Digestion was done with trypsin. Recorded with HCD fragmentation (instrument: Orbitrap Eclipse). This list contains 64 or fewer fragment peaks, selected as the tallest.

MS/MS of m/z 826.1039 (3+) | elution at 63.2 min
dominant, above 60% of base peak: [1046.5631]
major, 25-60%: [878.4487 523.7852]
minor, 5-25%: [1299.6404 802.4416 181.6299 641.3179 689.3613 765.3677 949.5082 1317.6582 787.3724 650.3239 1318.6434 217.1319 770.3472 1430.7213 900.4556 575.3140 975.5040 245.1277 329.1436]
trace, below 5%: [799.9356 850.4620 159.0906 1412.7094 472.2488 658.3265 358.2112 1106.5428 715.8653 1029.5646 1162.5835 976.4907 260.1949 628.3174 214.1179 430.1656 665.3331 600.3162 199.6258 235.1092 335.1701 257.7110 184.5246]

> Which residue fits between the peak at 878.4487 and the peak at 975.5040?
Subtraction gives 97.0553, which matches the residue mass of proline (P) (97.0528).

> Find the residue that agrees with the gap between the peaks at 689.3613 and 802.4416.
The spacing comes out at 113.0803. That corresponds to leucine or isoleucine (L/I), residue mass 113.0841.

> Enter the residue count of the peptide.
Number of residues: 22.

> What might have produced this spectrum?
GGVDWLHLPPGTSIPFINWEIK
Est. probability: 0.99

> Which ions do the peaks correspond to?
159.09 = immonium W, 214.12 = b3, 217.13 = PF-CO internal, 245.13 = PF internal, 260.19 = y2, 329.14 = b4, 358.21 = IPF internal, 523.79 = y8++, 575.31 = y4, 600.32 = a6, 628.32 = b6, 650.32 = b13-H2O++, 689.36 = y5, 715.87 = b14++, 765.37 = b7, 787.37 = PFINWE internal, 799.94 = y14++, 802.44 = y6, 878.45 = b8, 949.51 = y7, 975.50 = b9, 1046.56 = y8, 1299.64 = b13-H2O, 1317.66 = b13, 1412.71 = b14-H2O, 1430.72 = b14

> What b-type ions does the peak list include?
b3, b4, b6, b7, b8, b9, b13 and b14.

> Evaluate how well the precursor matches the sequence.
The theoretical value, m/z 826.1056, yields a relative error of -2.1 ppm.

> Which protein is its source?
Putative uncharacterized protein YLR173W (YLR173W, Q06247), residues 315 to 336.

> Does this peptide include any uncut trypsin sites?
No missed cleavages.